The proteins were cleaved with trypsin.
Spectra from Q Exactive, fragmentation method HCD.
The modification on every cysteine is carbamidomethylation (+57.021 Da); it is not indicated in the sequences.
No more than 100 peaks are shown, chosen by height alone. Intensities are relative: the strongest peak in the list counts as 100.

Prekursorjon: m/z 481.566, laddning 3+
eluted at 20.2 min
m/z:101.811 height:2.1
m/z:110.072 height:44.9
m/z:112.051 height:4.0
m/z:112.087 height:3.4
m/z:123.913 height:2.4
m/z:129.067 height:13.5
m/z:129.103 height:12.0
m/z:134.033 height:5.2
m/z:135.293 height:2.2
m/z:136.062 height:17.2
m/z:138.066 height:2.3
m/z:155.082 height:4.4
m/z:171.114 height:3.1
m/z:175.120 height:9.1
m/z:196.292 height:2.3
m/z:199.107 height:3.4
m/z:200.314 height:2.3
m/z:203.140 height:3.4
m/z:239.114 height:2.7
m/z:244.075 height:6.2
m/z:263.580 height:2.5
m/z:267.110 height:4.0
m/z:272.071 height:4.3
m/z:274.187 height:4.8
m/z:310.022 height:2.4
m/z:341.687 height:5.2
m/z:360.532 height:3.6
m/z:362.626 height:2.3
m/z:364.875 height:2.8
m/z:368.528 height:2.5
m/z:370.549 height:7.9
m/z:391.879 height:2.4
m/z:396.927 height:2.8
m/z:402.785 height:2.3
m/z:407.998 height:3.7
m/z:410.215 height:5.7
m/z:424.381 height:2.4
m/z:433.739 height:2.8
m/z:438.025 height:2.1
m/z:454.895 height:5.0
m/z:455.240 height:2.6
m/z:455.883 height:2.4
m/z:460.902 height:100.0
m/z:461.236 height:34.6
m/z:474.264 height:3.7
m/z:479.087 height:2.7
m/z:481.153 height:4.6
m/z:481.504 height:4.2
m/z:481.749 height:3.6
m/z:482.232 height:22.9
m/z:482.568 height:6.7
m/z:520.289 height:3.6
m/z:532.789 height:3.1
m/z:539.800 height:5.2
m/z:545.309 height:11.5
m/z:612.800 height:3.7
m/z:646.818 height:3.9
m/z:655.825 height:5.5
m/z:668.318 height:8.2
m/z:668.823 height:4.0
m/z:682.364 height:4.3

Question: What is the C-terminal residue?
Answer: It is arginine (R).

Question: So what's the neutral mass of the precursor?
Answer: 1441.676 Da, where the mass equals 3 times (m/z − 1.00728).

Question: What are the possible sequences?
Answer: HELEDHHAAEVR (firm, 99%)

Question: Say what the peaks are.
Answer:
y1: 175.120
y2: 274.187
y4: 474.264
y5: 545.309
y6: 682.364
y6^2: 341.687
y7^2: 410.215
b2: 267.110
a2: 239.114
immonium H: 110.072
immonium R-17: 112.087